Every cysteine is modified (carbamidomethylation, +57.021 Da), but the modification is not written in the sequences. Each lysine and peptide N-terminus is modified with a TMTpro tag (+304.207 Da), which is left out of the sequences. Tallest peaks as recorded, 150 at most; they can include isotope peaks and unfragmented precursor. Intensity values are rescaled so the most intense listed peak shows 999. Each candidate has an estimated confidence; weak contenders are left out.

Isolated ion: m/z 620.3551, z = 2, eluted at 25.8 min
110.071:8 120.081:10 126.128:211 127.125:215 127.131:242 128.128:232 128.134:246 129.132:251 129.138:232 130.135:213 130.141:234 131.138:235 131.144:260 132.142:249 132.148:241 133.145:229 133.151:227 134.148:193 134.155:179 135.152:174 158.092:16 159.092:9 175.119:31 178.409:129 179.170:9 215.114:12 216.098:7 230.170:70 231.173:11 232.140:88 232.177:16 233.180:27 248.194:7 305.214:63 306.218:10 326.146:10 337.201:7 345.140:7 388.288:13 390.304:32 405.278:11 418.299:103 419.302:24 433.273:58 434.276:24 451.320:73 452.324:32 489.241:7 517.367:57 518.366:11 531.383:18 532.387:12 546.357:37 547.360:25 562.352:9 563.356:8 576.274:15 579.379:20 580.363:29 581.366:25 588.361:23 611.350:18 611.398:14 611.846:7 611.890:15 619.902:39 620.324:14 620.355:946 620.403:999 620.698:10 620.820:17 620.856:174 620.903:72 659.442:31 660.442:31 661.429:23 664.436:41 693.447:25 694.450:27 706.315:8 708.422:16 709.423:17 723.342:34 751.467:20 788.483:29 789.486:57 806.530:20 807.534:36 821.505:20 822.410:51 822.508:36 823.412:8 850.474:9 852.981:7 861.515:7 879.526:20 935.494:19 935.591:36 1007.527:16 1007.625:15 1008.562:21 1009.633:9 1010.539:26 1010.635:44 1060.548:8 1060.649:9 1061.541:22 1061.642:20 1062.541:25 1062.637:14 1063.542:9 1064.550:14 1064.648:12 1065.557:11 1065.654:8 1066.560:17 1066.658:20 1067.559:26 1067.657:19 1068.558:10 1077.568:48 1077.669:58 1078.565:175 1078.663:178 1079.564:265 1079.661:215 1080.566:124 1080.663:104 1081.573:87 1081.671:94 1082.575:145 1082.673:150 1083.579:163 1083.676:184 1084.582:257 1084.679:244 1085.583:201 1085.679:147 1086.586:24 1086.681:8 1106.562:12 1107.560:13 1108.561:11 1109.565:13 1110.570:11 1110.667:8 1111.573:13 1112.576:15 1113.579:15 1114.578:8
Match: LVFSQEGR
Estimated confidence: good
Other possibilities: none
Mods: only the fixed ones
Calculated mass: 1238.6944 Da
Error: +1.0 ppm
Explained intensity: 49%
Cleavages seen: 7 of 7
Protein: E3 ubiquitin-protein ligase TRIM4 (TRIM4, Q9C037)
Neutral mass: 1238.696 Da
Residues the ladder does not order: none
Ions assigned: 175.119 (y1), 232.140 (y2), 489.241 (y4), 576.274 (y5), 723.342 (y6), 822.410 (y7), 418.299 (b1), 517.367 (b2), 664.436 (b3), 751.467 (b4), 879.526 (b5), 1008.562 (b6), 158.092 (y1-NH3), 215.114 (y2-NH3), 706.315 (y6-NH3), 861.515 (b5-H2O), 390.304 (a1), 611.350 (prec-H2O 2+), 620.355 (prec 2+), 120.081 (F immonium), 305.214 (tag ion), 126.128 (reporter), 127.125 (reporter), 127.131 (reporter), 128.128 (reporter), 128.134 (reporter), 129.132 (reporter), 129.138 (reporter), 130.135 (reporter), 130.141 (reporter), 131.138 (reporter), 131.144 (reporter), 132.142 (reporter), 132.148 (reporter), 133.145 (reporter), 133.151 (reporter), 134.148 (reporter), 134.155 (reporter), 135.152 (reporter), 306.218 (tag ion M+1), 419.302 (b1 M+1), 518.366 (b2 M+1), 611.846 (prec-H2O 2+ M+1), 823.412 (y7 M+1)

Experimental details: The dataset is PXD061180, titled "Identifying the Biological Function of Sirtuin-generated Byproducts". Source species: Homo sapiens. Sample conditions: strain: HCT116; material: cell lysate; extract: soluble fraction after 48-58 °C heat gradient; multiplexed treatments: water control, O-acetyl-ADP-ribose, ADP-ribose, nicotinamide, NAD, AMP (1 mM each). Digestion was done with trypsin. For these measurements the instrument was Orbitrap Fusion Lumos and fragmentation was done by HCD.